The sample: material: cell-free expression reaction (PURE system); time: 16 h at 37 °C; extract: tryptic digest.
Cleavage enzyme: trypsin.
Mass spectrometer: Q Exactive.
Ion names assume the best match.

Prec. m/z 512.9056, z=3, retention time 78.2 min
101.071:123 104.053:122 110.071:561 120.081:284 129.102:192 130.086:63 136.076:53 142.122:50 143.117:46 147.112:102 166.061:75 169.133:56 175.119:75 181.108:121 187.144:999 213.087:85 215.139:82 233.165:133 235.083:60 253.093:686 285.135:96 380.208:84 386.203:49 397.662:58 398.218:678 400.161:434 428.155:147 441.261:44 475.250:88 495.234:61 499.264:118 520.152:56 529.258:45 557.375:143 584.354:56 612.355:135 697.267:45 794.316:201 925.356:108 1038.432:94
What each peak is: 147.112 (y1 +K); 475.250 (y4 +AEQ); 697.267 (y5 +C(cys)); 794.316 (y6 +P); 397.662 (y6^2); 925.356 (y7 +M); 1038.432 (y8 +L); 215.139 (b2 +TI); 499.264 (b4 +FH); 612.355 (b5 +L); 129.102 (y1-H2O); 130.086 (y1-NH3); 386.203 (y3-H2O); 187.144 (a2); 584.354 (a5); 285.135 (int. FH); 398.218 (int. IFH); 520.152 (int. PC(cys)AE); 529.258 (int. FHLM); 101.071 (immonium Q); 104.053 (immonium M); 110.071 (immonium H); 120.081 (immonium F)
Best match: TIFHLMPC(cys)AEQK
Assignment confidence: highly likely
Theoretical neutral mass: 1535.6935 Da
Precursor mass error: +1.0 ppm
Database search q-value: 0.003
Neutral mass: 1535.695 Da
Residues the ladder does not order: T1-I2, F3-H4, A9-Q11